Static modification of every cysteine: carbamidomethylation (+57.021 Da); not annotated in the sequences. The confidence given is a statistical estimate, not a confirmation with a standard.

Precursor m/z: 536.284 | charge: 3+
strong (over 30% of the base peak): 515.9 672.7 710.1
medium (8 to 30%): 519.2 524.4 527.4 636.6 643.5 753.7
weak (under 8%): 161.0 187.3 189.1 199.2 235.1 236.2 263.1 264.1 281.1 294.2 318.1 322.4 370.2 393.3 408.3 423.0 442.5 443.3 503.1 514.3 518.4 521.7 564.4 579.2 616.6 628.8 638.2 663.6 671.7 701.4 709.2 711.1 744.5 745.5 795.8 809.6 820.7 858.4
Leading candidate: TSFDK(+4)PDQMAALFK(+4)
Probability correct: 45%
Precursor neutral mass: 1605.830 Da
Fragment annotation: 189.1 [b2], 519.2 [b9-NH3++ or b9-H2O++], 527.4 [b9++], 636.6 [y11++], 710.1 [y12++], 753.7 [y13++]

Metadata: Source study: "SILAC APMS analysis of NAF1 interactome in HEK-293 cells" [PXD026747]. The sample derives from Homo sapiens. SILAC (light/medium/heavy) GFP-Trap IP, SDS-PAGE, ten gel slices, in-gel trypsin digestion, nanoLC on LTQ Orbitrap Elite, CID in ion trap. The peptides come from proteins digested with trypsin. Spectrometer: LTQ Orbitrap Elite. Fragment masses are of low resolution, good to about 0.5 m/z.